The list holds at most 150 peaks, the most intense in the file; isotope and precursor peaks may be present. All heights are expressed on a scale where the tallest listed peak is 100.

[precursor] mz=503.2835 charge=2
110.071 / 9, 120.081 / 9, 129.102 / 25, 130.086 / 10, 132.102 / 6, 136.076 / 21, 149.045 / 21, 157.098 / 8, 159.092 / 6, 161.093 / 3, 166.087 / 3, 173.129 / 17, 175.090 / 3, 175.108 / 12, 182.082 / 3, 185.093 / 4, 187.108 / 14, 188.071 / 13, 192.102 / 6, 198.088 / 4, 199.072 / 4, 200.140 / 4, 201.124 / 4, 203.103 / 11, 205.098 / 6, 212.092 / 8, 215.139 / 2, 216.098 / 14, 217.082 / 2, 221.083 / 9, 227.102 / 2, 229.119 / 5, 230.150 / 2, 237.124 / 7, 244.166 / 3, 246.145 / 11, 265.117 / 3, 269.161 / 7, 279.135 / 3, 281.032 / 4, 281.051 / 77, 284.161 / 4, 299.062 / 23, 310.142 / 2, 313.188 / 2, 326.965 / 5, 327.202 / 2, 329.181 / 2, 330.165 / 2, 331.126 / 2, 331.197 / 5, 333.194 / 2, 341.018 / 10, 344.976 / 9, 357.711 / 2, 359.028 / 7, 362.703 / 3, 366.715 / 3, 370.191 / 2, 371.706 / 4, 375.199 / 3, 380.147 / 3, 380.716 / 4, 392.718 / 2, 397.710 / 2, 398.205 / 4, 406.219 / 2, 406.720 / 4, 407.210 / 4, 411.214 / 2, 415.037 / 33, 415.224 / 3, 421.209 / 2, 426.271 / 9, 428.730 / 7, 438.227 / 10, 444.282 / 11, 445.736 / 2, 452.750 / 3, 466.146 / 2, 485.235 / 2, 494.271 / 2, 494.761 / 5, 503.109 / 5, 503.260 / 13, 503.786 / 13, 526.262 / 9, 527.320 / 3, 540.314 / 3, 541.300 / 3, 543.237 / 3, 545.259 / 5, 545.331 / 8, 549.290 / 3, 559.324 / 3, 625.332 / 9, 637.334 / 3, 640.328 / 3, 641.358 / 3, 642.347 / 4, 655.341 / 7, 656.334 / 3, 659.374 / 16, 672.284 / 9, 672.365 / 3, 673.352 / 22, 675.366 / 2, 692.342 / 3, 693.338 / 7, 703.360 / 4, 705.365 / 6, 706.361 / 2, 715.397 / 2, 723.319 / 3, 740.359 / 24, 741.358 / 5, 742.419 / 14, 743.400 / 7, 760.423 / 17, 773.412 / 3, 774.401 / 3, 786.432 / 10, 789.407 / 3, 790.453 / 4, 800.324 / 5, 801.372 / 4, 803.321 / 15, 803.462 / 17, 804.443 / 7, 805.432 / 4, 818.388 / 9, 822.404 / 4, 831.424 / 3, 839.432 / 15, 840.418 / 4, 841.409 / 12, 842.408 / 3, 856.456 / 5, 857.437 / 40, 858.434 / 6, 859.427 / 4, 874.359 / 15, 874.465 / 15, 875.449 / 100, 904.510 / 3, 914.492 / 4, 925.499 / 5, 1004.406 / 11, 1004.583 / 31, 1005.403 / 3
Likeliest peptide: TTKLTNTNI
Conf.: 0.99
Close rivals: -
Elemental formula: C42H76N12O16
Calculated monoisotopic mass: 1004.5502 Da
Source protein: Cytochrome c oxidase subunit 2 (MT-CO2, P00403)
Protein positions: 47-55
Species: Homo sapiens
Measured neutral mass: 1004.552 Da
Peak labels: 132.102 is y1 +I | 246.145 is y2 +N | 675.366 is y6 | 803.462 is y7 +K | 904.510 is y8 +T | 203.103 is b2 +TT | 331.197 is b3 +K | 444.282 is b4 +L | 545.331 is b5 +T | 659.374 is b6 +N | 760.423 is b7 +T | 380.716 is b7++ | 874.465 is b8 +N | 229.119 is y2-NH3 | 329.181 is y3-H2O | 330.165 is y3-NH3 | 545.259 is y5-NH3 | 786.432 is y7-NH3 | 185.093 is b2-H2O | 313.188 is b3-H2O | 426.271 is b4-H2O | 527.320 is b5-H2O | 641.358 is b6-H2O | 642.347 is b6-NH3 | 743.400 is b7-NH3 | 371.706 is b7-H2O++ | 856.456 is b8-H2O | 857.437 is b8-NH3 | 428.730 is b8-H2O++ | 175.108 is a2 | 858.434 is b8-NH3 13C

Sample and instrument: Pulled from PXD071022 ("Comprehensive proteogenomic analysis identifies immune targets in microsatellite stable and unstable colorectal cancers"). The sample material stems from Homo sapiens. Experimental condition: material: primary tumor tissue (colon); clinical group: colorectal adenocarcinoma; extract: HLA class I peptides (W6/32 immunoprecipitation). The peptides went into the measurement without being digested by a protease. Measured on Orbitrap Ascend.